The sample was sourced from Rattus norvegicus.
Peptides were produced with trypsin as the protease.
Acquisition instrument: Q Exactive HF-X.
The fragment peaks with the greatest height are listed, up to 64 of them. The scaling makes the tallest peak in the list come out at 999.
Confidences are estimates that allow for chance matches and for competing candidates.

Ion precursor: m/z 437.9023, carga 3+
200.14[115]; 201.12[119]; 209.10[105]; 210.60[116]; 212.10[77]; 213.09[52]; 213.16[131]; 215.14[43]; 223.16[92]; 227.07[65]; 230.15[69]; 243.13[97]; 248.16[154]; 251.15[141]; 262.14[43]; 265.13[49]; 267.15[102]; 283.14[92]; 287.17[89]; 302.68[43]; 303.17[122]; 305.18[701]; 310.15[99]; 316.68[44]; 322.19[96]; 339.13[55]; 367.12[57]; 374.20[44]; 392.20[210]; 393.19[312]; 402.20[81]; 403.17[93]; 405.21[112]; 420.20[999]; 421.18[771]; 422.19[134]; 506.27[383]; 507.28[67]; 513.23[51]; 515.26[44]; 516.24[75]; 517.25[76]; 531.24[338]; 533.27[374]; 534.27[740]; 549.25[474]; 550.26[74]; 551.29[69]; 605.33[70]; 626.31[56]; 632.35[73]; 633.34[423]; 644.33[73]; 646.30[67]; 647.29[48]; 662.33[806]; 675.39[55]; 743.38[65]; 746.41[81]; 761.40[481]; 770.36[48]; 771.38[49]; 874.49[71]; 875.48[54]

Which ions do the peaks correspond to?
internal-AH (209.10), b4-H2O++ (210.60), b2-H2O (212.10), b2-NH3 (213.09), internal-IV (213.16), y2-H2O (230.15), y2 (248.16), internal-HI (251.15), b3-H2O (283.14), y3-H2O (287.17), y3 (305.18), internal-TAH (310.15), b6-H2O++ (316.68), y4-H2O (402.20), b4-H2O (420.20), b4-NH3 (421.18), y9++ (506.27), y5-H2O (531.24), b5-H2O (533.27), b5-NH3 (534.27), y5 (549.25), b5 (551.29), b6-H2O (632.35), b6-NH3 (633.34), y6-H2O (644.33), y6 (662.33), y7-H2O (743.38), b7-NH3 (746.41), y7 (761.40), y8 (874.49)

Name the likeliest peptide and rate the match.
QTAHIVLEDGTK
Conf.: firm, 99%
Other contenders: none

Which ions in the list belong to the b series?
b5.

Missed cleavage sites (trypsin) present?
None present.

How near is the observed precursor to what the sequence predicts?
The calculated m/z is 437.9016, so the error is +1.6 ppm.